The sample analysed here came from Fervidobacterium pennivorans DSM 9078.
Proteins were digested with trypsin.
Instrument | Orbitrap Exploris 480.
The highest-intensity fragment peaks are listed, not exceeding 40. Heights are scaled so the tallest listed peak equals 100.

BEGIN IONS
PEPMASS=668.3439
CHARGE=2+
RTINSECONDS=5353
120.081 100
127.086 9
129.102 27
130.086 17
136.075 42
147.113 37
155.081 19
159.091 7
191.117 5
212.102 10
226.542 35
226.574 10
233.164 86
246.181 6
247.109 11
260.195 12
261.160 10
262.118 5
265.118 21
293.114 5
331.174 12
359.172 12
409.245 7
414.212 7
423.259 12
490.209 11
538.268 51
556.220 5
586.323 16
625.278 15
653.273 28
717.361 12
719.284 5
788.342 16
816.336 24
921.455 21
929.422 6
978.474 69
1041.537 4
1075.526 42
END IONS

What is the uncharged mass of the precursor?
1334.673 Da [(m/z − 1.00728) × 2].

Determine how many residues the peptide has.
Residues: 11.

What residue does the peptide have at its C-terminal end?
Lysine, symbol K.

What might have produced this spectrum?
FIPGGFMYYIK - 99%

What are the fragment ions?
120.081: F immonium, 127.086: int. PG-CO, 129.102: y1-H2O, 130.086: y1-NH3, 136.075: Y immonium, 147.113: y1, 155.081: int. PG, 212.102: int. PGG, 233.164: a2, 260.195: y2, 261.160: b2, 262.118: int. GGF, 359.172: int. PGGF, 423.259: y3, 490.209: int. PGGFM, 538.268: y9 2+, 586.323: y4, 653.273: int. PGGFMY, 717.361: y5, 921.455: y7, 978.474: y8, 1075.526: y9

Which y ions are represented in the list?
y1, y2, y3, y4, y5, y7, y8 and y9.

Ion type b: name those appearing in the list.
b2.

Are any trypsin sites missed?
Zero.